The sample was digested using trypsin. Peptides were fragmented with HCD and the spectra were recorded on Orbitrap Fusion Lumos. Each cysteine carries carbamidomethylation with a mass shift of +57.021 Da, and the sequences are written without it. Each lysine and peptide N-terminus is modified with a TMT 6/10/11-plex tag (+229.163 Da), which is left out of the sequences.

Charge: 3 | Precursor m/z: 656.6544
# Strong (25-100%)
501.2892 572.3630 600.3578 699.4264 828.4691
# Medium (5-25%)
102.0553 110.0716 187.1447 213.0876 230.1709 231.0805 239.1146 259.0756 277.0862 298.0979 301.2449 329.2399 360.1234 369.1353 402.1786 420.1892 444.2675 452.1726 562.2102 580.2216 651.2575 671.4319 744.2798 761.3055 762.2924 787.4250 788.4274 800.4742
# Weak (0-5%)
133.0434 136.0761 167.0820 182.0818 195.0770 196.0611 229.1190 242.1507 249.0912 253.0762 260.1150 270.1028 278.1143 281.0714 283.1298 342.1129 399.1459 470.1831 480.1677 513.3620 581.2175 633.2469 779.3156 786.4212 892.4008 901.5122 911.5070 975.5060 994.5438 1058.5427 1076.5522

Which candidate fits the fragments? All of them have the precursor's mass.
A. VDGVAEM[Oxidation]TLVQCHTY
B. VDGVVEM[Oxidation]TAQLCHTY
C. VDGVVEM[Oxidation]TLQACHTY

VDGVVEM[Oxidation]TLQACHTY (C). In terms of matched b and y ions, the counts are 8 for A, 13 for B and 15 for C.

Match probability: 99%
Ion assignments: immonium E 102.0553, immonium H 110.0716, immonium C(cam) 133.0434, immonium Y 136.0761, y1 182.0818, internal VE 229.1190, tag ion 230.1709, internal M[Oxidation]T-H2O 231.0805, internal HT 239.1146, internal LQ 242.1507, internal M[Oxidation]T 249.0912, internal EM[Oxidation]-H2O 259.0756, internal CH-CO 270.1028, internal EM[Oxidation] 277.0862, y2 283.1298, internal CH 298.0979, a1 301.2449, b1 329.2399, internal ACH 369.1353, internal CHT 399.1459, y3-H2O 402.1786, y3 420.1892, b2 444.2675, internal ACHT 470.1831, b3 501.2892, y4-H2O 562.2102, a4 572.3630, y4 580.2216, b4 600.3578, y5-H2O 633.2469, y5 651.2575, a5 671.4319, b5 699.4264, y6-H2O 761.3055, y6-NH3 762.2924, y6 779.3156, a6 800.4742, b6 828.4691, y7 892.4008, b7-CH4SO 911.5070, b7 975.5060, b8-H2O 1058.5427, b8 1076.5522